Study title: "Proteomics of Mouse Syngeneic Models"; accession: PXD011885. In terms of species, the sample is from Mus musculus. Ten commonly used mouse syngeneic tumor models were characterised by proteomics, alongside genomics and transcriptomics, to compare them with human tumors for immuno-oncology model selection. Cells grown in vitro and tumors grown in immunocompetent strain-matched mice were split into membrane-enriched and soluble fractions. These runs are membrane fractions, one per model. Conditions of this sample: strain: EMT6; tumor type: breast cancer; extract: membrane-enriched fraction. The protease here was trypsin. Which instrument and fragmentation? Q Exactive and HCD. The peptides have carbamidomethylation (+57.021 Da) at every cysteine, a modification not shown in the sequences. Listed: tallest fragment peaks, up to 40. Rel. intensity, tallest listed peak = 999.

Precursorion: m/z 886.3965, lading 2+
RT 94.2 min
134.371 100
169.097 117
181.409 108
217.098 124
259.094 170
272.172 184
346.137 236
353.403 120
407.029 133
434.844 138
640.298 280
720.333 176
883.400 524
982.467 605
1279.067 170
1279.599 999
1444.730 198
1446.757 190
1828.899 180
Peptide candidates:
1. FSEEPAEVYGDFEPR | 0.90
Mods: none
Elemental formula: C80H110N18O28
Precursor mass error: +2.7 ppm
Intensity explained: 72%
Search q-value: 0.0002
Organism: Mus musculus
Residues the ladder does not order: F1-E4, P5-E7, G10-E13, P14-R15
Peak labels: int(PA) = 169.10, b2-H2O = 217.10, int(EE) = 259.09, y2 = 272.17, b3-H2O = 346.14, y11^2 = 640.30, y6 = 720.33, y7 = 883.40, y8 = 982.47, y11 = 1279.60